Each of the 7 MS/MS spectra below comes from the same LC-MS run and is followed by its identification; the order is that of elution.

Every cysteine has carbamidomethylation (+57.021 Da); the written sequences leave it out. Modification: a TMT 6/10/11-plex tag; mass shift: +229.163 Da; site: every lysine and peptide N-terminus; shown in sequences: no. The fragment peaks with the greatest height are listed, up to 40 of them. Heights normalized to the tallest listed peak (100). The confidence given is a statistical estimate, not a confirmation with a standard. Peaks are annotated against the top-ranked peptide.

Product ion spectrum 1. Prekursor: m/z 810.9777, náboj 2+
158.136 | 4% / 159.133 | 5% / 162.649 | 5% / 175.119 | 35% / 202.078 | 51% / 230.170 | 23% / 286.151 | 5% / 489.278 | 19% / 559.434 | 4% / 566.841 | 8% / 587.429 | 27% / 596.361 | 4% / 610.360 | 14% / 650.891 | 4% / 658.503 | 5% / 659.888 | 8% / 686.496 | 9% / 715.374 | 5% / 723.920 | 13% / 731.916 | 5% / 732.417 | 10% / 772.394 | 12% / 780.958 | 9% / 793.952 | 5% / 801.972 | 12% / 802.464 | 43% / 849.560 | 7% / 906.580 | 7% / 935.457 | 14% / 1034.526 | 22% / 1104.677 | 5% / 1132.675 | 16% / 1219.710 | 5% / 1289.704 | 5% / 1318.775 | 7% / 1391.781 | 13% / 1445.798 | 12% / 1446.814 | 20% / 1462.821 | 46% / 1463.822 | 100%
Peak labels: 175.12 is y(1); 489.28 is y(4); 715.37 is y(6); 772.39 is y(7); 935.46 is y(8); 1034.53 is y(9); 587.43 is b(1); 686.50 is b(2); 849.56 is b(3); 906.58 is b(4); 1132.68 is b(6); 566.84 is b(6)^2; 1219.71 is b(7); 610.36 is b(7)^2; 1318.78 is b(8); 659.89 is b(8)^2; 723.92 is b(9)^2; 286.15 is y(2)-17; 650.89 is b(8)-18^2; 559.43 is a(1); 658.50 is a(2); 1104.68 is a(6); 801.97 is precursor-18^2; 802.46 is precursor-17^2; 230.17 is cleaved tag
Peptide call: KVYGPESVQR - very high

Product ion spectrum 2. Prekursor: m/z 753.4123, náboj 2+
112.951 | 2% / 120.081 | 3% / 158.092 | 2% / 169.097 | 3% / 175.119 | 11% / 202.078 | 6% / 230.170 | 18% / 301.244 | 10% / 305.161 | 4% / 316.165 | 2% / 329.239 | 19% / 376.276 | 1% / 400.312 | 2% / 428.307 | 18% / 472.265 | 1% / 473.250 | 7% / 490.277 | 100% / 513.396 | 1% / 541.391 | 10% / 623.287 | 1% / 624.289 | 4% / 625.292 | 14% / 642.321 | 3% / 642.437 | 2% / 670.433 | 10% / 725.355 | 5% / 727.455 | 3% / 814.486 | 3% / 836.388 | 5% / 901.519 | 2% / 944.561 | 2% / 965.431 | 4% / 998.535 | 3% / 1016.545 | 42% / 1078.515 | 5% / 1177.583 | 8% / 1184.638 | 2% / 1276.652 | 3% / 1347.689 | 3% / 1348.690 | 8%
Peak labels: 175.12 is y(1); 490.28 is y(4); 836.39 is y(8); 965.43 is y(9); 1078.52 is y(10); 1177.58 is y(11); 329.24 is b(1); 428.31 is b(2); 541.39 is b(3); 670.43 is b(4); 727.46 is b(5); 814.49 is b(6); 901.52 is b(7); 1016.55 is b(8); 1184.64 is b(10); 158.09 is y(1)-17; 305.16 is y(2)-17; 472.27 is y(4)-18; 473.25 is y(4)-17; 998.54 is b(8)-18; 301.24 is a(1); 400.31 is a(2); 513.40 is a(3); 642.44 is a(4); 169.10 is PA internal; 316.17 is PAF internal; 120.08 is Imm-F; 230.17 is cleaved tag
Peptide call: VVIEGSSDPAFR - very high

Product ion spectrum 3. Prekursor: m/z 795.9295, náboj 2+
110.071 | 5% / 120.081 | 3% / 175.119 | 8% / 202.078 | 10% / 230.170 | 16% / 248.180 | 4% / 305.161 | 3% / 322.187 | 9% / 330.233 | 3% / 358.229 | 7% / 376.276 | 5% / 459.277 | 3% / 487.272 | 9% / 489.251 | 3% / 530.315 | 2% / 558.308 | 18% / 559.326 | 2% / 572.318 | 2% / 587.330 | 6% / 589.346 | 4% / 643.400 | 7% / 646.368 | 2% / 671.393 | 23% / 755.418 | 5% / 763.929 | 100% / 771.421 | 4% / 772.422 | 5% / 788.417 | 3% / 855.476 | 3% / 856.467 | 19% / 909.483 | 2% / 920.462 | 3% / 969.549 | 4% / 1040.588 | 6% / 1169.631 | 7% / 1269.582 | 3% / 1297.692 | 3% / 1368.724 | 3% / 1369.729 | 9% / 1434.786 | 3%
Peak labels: 175.12 is y(1); 322.19 is y(2); 589.35 is y(5); 920.46 is y(8); 358.23 is b(1); 487.27 is b(2); 558.31 is b(3); 671.39 is b(4); 855.48 is b(6); 305.16 is y(2)-17; 572.32 is y(5)-17; 856.47 is y(8)-64; 969.55 is y(9)-64; 1040.59 is y(10)-64; 1169.63 is y(11)-64; 330.23 is a(1); 459.28 is a(2); 530.32 is a(3); 643.40 is a(4); 763.93 is precursor-64^2; 120.08 is Imm-F; 230.17 is cleaved tag
Peptide call: QEAIPSM[Oxidation]PGIFR - high

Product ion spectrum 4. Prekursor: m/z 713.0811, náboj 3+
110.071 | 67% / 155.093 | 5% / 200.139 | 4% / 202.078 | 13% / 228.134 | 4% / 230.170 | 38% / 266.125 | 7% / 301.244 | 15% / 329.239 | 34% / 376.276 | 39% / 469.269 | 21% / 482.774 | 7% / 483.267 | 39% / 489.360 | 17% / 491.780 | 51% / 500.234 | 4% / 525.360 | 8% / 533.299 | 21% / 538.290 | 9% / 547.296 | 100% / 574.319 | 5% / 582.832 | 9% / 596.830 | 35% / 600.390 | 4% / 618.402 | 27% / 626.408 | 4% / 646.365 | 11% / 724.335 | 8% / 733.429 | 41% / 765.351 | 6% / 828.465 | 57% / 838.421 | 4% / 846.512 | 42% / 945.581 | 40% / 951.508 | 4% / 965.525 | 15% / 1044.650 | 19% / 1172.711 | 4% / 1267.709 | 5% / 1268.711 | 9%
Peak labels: 376.28 is y(1); 489.36 is y(2); 618.40 is y(3); 733.43 is y(4); 846.51 is y(5); 945.58 is y(6); 1044.65 is y(7); 1172.71 is y(8); 329.24 is b(1); 525.36 is b(3); 626.41 is b(4); 828.47 is b(6); 965.53 is b(7); 483.27 is b(7)^2; 547.30 is b(8)^2; 596.83 is b(9)^2; 646.37 is b(10)^2; 600.39 is y(3)-18; 538.29 is b(8)-18^2; 301.24 is a(1); 200.14 is QV-28 internal; 228.13 is QV internal; 266.13 is HQ internal; 500.23 is PVTSD internal; 110.07 is Imm-H; 230.17 is cleaved tag
Peptide call: VPVTSDHQVVIDEIK - very high

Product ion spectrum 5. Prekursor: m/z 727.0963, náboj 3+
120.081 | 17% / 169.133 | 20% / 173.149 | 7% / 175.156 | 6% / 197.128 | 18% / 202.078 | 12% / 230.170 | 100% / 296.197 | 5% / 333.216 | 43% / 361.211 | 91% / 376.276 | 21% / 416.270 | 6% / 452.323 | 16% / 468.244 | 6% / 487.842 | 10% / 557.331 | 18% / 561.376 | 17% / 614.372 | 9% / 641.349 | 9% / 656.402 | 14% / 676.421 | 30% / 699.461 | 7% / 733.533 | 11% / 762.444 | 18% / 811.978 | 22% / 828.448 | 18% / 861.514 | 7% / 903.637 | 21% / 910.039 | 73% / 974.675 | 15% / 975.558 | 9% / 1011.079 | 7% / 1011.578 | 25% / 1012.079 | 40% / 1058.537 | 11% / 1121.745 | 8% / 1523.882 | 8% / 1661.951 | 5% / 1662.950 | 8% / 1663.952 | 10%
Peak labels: 376.28 is y(1); 733.53 is y(2); 903.64 is y(4); 452.32 is y(4)^2; 974.68 is y(5); 487.84 is y(5)^2; 1121.75 is y(6); 561.38 is y(6)^2; 676.42 is y(8)^2; 1523.88 is y(10); 762.44 is y(10)^2; 811.98 is y(11)^2; 861.51 is y(12)^2; 910.04 is y(13)^2; 361.21 is b(1); 557.33 is b(3); 656.40 is b(4); 828.45 is b(6); 1058.54 is b(8); 333.22 is a(1); 169.13 is PV-28 internal; 197.13 is PV internal; 296.20 is PVV internal; 468.24 is PVVGD internal; 120.08 is Imm-F; 230.17 is cleaved tag
Peptide call: MPVVGDTEFAGLKK - very high

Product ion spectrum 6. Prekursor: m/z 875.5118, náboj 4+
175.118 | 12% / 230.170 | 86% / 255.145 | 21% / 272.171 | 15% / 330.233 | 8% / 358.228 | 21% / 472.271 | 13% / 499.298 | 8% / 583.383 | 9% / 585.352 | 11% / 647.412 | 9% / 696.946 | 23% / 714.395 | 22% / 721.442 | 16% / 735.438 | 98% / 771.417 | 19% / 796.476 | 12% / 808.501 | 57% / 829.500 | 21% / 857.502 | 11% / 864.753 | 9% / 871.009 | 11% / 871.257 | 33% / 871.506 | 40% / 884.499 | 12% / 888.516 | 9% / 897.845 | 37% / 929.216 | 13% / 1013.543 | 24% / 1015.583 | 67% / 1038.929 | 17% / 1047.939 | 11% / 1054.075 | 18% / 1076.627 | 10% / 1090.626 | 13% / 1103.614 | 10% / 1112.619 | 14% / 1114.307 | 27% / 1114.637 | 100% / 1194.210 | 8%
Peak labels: 175.12 is y(1); 272.17 is y(2); 499.30 is y(4); 808.50 is y(7); 583.38 is y(8)^2; 647.41 is y(9)^2; 696.95 is y(10)^2; 1015.58 is y(15)^2; 1194.21 is y(16)^2; 796.48 is y(16)^3; 829.50 is y(17)^3; 929.22 is y(20)^3; 1047.94 is y(23)^3; 358.23 is b(1); 472.27 is b(2); 585.35 is b(3); 714.40 is b(4); 771.42 is b(5); 884.50 is b(6); 1013.54 is b(7); 1112.62 is b(8); 735.44 is b(9)^2; 857.50 is b(11)^2; 1054.08 is b(14)^2; 1103.61 is b(15)^2; 897.85 is b(17)^3; 1038.93 is b(21)^3; 1076.63 is b(22)^3; 255.15 is y(2)-17; 330.23 is a(1); 871.01 is precursor-18^4; 871.26 is precursor-17^4; 230.17 is cleaved tag; 871.51 is precursor-17^4 isotope
Peptide call: QNLEGIEVKPFYTEVQKPLVNLPR - very high

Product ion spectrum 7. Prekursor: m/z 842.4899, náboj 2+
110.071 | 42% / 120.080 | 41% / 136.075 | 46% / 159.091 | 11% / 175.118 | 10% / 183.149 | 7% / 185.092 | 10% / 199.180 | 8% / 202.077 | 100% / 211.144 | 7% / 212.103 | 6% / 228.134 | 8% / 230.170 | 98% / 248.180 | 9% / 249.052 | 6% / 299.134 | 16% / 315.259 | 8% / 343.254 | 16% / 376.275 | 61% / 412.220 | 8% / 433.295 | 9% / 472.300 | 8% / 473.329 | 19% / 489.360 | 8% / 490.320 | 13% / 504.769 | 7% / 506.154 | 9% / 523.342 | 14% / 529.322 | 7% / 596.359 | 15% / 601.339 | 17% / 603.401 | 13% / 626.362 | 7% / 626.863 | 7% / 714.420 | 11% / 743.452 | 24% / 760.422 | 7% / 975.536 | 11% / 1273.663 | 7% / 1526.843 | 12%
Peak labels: 376.28 is y(1); 596.36 is y(3); 343.25 is b(1); 472.30 is b(2); 601.34 is b(3); 714.42 is b(4); 975.54 is b(6); 315.26 is a(1); 120.08 is Imm-F; 136.08 is Imm-Y; 230.17 is cleaved tag
Peptide call: LEEIFNIGYK - high

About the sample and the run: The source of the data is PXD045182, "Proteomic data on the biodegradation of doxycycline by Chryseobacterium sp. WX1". Source organism: Chryseobacterium sp. P567. Conditions of this sample: strain: WX1; material: cells; time: 24 h; medium: doxycycline degradation medium. Digestion protease: trypsin. Mass spectrometer Orbitrap Exploris 480, fragmentation HCD.